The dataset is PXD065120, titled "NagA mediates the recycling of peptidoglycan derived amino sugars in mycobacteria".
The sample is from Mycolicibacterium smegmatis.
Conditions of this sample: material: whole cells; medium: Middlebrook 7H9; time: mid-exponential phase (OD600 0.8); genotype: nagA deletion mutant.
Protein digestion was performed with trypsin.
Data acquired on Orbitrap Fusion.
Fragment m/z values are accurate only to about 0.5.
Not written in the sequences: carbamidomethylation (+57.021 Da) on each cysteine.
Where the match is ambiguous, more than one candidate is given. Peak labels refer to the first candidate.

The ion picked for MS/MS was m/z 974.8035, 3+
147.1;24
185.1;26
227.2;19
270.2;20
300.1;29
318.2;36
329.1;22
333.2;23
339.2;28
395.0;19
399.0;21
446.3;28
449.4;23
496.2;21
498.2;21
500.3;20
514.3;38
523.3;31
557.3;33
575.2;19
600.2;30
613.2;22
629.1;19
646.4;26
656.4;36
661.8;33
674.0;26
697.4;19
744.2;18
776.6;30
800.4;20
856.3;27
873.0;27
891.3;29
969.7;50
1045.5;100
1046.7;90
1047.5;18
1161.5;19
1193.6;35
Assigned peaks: y1 +K (147.1), y3 +SV (333.2), y4 +I (446.3), y8 (891.3), y10 +PG (1045.5), y10^2 (523.3), b3 +TTD (318.2), b6 +VTG (575.2), b2-H2O (185.1), b3-H2O (300.1), b5-H2O (500.3), b6-H2O (557.3), b7-H2O (656.4), b9-H2O (856.3), y12^2 or a7 (646.4), y14^2 or y7 (776.6)
Sequence: TTDVTGVVTLPEGTEMVM(+15.99)PGDNTDISVK
How sure: 65%
Other contenders: TTDVTGVVTLPEGTEM(+15.99)VMPGDNTDISVK [25%]
Localization is not certain.
Source protein: Elongation factor Tu (tuf, A0QS98); Residues: 337-364; Organism: Mycolicibacterium smegmatis